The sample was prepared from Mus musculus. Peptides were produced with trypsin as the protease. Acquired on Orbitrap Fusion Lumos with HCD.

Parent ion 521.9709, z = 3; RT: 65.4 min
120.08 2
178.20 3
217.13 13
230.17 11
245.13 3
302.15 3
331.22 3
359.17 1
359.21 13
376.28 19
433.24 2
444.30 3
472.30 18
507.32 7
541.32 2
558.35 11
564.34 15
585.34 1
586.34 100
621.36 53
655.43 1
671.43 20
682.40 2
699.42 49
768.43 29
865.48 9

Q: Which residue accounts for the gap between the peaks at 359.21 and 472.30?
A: A gap of 113.09 fits leucine or isoleucine (L/I), residue mass 113.08.

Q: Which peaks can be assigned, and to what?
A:
m/z 376.28: y(1)
m/z 507.32: y(2)
m/z 564.34: y(3)
m/z 621.36: y(4)
m/z 768.43: y(5)
m/z 865.48: y(6)
m/z 433.24: y(6)++
m/z 359.21: b(1)
m/z 472.30: b(2)
m/z 586.34: b(3)
m/z 699.42: b(4)
m/z 682.40: b(4)-NH3
m/z 331.22: a(1)
m/z 444.30: a(2)
m/z 558.35: a(3)
m/z 671.43: a(4)
m/z 217.13: int PF-CO
m/z 245.13: int PF
m/z 302.15: int PFG
m/z 359.17: int PFGG
m/z 120.08: immonium F
m/z 230.17: cleaved tag

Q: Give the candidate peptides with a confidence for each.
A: [+229.1629]-ELNLPFGGMK[+229.1629]
Certainty: 99%

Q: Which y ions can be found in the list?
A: y1, y2, y3, y4, y5 and y6.